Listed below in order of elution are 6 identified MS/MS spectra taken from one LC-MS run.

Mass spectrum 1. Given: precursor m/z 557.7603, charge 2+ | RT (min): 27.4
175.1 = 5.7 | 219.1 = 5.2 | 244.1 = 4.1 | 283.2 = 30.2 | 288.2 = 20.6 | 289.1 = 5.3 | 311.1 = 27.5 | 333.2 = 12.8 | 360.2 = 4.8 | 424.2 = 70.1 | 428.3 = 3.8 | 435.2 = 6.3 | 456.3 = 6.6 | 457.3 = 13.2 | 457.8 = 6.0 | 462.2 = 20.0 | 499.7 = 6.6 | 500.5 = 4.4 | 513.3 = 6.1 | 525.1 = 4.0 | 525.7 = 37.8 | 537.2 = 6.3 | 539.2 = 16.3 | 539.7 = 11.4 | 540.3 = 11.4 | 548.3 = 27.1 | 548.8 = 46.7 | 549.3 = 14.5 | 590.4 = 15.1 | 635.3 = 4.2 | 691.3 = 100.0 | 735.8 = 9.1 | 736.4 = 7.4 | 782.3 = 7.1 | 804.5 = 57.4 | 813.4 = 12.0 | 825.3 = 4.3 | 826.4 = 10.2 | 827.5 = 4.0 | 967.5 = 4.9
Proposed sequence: M[Oxidation]YITQEGTR (99%)
Mass error: -5.7 ppm; Cleavages seen: 7 of 8
Assignments: 175.1 is y1, 283.2 is a2, 311.1 is b2, 333.2 is y3, 424.2 is b3, 462.2 is y4, 548.8 is precursor-H2O²⁺, 590.4 is y5, 635.3 is b5-H2O, 691.3 is y6, 782.3 is b6, 804.5 is y7, 967.5 is y8

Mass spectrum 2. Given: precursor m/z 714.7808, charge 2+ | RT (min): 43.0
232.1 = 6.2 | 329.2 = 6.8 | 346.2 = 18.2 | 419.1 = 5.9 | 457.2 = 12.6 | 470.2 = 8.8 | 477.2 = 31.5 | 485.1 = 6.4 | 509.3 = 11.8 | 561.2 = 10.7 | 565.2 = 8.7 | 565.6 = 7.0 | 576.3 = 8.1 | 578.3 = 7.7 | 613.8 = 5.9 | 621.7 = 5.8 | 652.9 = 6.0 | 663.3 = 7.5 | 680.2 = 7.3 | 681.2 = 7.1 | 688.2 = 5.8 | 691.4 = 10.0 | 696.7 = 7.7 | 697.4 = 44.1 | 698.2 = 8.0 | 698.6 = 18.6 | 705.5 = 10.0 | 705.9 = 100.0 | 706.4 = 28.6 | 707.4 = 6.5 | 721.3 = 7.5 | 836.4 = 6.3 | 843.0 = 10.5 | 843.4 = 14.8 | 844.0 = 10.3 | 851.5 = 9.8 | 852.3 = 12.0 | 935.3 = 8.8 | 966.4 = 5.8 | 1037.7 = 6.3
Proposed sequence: QGDYNC[Carbamidomethyl]DVMNGR (99%)
Mass error: -6.1 ppm; Cleavages seen: 7 of 11
Assignments: 232.1 is y2, 329.2 is y3-NH3, 346.2 is y3, 477.2 is y4, 561.2 is b5-NH3, 565.2 is y9²⁺, 576.3 is y5, 578.3 is b5, 691.4 is y6, 705.9 is precursor-H2O²⁺, 721.3 is b6-NH3, 836.4 is b7-NH3, 851.5 is y7, 935.3 is b8-NH3

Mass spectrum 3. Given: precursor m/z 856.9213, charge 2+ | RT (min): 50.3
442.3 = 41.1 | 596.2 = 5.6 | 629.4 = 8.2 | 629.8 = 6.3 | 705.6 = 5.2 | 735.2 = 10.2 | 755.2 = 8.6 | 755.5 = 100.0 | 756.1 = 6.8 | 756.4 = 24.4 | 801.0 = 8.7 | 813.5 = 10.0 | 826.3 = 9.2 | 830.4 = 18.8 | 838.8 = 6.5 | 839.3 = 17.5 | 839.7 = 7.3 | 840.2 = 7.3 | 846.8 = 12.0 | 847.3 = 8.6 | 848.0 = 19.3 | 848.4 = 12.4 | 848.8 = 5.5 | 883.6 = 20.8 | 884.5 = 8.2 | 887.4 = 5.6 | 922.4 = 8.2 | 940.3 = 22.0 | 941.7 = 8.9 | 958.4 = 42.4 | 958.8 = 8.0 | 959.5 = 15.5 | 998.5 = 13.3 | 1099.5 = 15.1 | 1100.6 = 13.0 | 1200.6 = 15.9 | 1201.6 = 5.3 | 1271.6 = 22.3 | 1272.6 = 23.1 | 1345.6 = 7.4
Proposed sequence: LGEAAATTDGAPSEPAVR (90%)
Mass error: -5.6 ppm; Cleavages seen: 6 of 17
Assignments: 442.3 is y4 or b5, 596.2 is b7-H2O, 755.5 is y7, 826.3 is y8, 830.4 is b9, 848.0 is precursor-H2O²⁺, 883.6 is y9, 884.5 is y9 13C, 887.4 is b10, 940.3 is b11-H2O, 958.4 is b11, 998.5 is y10, 1099.5 is y11, 1100.6 is y11 13C, 1200.6 is y12, 1201.6 is y12 13C, 1271.6 is y13 or b14

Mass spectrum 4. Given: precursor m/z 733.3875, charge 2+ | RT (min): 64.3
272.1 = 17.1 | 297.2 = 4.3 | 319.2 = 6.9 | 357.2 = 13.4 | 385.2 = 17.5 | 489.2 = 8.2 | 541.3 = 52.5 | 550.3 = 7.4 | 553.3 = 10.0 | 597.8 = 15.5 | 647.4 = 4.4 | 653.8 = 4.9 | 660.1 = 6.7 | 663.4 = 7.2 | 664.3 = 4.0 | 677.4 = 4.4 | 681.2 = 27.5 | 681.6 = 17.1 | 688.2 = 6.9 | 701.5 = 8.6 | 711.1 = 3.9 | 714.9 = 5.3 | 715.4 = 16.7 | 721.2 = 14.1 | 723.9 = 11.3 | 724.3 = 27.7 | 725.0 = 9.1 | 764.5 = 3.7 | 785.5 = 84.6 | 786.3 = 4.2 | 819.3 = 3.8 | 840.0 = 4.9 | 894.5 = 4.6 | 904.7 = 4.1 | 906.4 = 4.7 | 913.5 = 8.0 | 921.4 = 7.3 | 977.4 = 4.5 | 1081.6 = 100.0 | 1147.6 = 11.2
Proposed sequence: GVDLPAQPQAGLGSR (99%)
Mass error: -5.5 ppm; Cleavages seen: 7 of 14
Assignments: 272.1 is b3, 319.2 is y3, 357.2 is a4, 385.2 is b4, 489.2 is y5, 541.3 is y11²⁺, 553.3 is b6, 597.8 is y12²⁺, 663.4 is b7-H2O, 724.3 is precursor-H2O²⁺, 785.5 is y8, 906.4 is b9, 913.5 is y9, 977.4 is b10, 1081.6 is y11, 1147.6 is b12

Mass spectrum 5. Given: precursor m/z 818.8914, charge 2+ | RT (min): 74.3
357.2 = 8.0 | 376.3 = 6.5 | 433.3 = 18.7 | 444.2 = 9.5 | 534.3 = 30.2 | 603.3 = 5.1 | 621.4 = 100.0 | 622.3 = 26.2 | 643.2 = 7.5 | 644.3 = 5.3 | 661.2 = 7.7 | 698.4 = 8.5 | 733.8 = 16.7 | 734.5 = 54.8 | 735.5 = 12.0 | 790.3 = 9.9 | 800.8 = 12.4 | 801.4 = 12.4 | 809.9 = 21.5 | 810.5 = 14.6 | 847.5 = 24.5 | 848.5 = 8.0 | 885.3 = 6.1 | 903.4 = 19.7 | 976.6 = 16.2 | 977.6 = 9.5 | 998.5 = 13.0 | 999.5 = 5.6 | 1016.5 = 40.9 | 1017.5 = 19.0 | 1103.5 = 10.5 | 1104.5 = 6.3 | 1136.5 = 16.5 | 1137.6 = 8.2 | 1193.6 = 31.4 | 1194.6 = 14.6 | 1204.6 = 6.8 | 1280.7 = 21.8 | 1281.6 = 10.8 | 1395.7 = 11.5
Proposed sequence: GLADSGC[Carbamidomethyl]ELLSTGGTAK (99%)
Mass error: -5.6 ppm; Cleavages seen: 12 of 16
Assignments: 357.2 is b4, 376.3 is y4, 433.3 is y5, 444.2 is b5, 534.3 is y6, 603.3 is y7-H2O, 621.4 is y7, 622.3 is y7 13C, 643.2 is b7-H2O, 661.2 is b7, 698.4 is y14²⁺, 733.8 is y15²⁺, 734.5 is y8, 735.5 is y8 13C, 790.3 is b8, 809.9 is precursor-H2O²⁺, 847.5 is y9, 848.5 is y9 13C, 885.3 is b9-H2O, 903.4 is b9, 976.6 is y10, 977.6 is y10 13C, 998.5 is b10-H2O, 1016.5 is b10, 1017.5 is b10 13C, 1103.5 is b11, 1104.5 is b11 13C, 1136.5 is y11, 1137.6 is y11 13C, 1193.6 is y12, 1194.6 is y12 13C, 1204.6 is b12, 1280.7 is y13, 1281.6 is y13 13C, 1395.7 is y14

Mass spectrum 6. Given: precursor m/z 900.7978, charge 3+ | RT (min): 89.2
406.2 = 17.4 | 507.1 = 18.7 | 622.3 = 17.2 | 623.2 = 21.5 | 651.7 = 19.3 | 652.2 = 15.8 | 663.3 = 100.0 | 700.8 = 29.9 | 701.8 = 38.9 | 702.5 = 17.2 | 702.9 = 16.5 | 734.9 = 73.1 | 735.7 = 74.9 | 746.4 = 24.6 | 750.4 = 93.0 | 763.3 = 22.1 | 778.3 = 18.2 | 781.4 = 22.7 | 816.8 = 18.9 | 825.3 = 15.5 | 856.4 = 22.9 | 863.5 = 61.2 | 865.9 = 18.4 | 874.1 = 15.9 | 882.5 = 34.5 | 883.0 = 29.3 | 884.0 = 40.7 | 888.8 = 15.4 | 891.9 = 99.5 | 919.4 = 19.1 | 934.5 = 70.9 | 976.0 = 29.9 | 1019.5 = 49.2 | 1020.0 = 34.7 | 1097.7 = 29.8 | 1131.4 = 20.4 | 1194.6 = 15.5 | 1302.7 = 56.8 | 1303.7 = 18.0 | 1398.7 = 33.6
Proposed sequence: AIKPISLESESGDAPSALAISGVTGDSK (90%)
Mass error: -5.5 ppm; Cleavages seen: 8 of 27
Assignments: 406.2 is y4, 507.1 is y5, 651.7 is y14²⁺, 663.3 is y7, 750.4 is y8, 816.8 is y18²⁺, 863.5 is y9, 884.0 is b18²⁺, 919.4 is b19²⁺, 934.5 is y10, 976.0 is b20²⁺, 1019.5 is b21²⁺, 1097.7 is b23²⁺, 1194.6 is y25²⁺ or b12-H2O, 1302.7 is y14, 1303.7 is y14 13C, 1398.7 is b14

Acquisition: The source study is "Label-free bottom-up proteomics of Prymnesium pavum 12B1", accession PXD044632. This one is from Prymnesium parvum. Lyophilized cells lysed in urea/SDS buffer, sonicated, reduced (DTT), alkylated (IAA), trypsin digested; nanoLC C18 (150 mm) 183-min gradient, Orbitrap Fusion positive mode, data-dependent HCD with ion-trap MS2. Experimental condition: strain: 12B1; material: lyophilized cell pellet; extract: tryptic peptides (urea/SDS lysate). Enzyme used for proteolysis: trypsin. Recorded with CID fragmentation (instrument: Orbitrap Fusion). Fragment masses are of low resolution, good to about 0.5 m/z.